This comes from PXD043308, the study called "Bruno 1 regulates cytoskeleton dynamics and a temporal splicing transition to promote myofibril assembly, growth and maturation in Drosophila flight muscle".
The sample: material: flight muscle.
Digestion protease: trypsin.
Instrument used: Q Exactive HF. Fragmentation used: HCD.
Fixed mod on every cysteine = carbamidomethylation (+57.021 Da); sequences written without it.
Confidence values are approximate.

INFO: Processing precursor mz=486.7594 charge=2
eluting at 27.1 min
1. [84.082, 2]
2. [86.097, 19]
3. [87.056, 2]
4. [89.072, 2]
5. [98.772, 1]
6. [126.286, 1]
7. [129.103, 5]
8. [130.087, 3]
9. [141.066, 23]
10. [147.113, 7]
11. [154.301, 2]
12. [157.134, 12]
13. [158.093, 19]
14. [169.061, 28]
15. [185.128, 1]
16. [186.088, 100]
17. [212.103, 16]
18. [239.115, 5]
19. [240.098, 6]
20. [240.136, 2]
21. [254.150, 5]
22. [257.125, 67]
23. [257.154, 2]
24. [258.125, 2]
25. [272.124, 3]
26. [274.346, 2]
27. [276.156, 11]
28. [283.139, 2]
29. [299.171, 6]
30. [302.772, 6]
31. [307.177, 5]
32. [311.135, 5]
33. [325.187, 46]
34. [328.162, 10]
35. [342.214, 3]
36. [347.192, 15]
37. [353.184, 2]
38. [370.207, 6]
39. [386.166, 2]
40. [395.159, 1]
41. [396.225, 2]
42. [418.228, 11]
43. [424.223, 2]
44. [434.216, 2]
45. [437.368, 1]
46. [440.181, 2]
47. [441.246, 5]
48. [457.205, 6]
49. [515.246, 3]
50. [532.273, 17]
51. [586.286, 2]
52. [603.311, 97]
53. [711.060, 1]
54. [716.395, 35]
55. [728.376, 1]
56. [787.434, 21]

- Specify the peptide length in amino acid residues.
  Residues: 10.

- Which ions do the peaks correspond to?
  y1 +K at 147.113 | y2 +E at 276.156 | y3 +A at 347.192 | y4 +A at 418.228 | y5 +N at 532.273 | y6 +A at 603.311 | y7 +I at 716.395 | y8 +A at 787.434 | b2 +AN at 186.088 | b3 +A at 257.125 | b4 +I at 370.207 | b5 +A at 441.246 | y1-H2O at 129.103 | y1-NH3 at 130.087 | y5-NH3 at 515.246 | y5-NH3++ at 258.125 | y6-NH3 at 586.286 | b2-NH3 at 169.061 | b3-H2O at 239.115 | b3-NH3 at 240.098 | b4-NH3 at 353.184 | b5-NH3 at 424.223 | a2 at 158.093 | a4 at 342.214 | internal AI-CO at 157.134 | internal AI at 185.128 | internal AAE at 272.124 | internal NAI at 299.171 | internal ANAA at 328.162 | internal NAAE at 386.166 | K-NH3 immonium at 84.082 | L/I immonium at 86.097 | N immonium at 87.056

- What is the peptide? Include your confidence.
  #1 ANAIANAAEK (99%)

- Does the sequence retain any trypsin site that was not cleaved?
  No missed sites.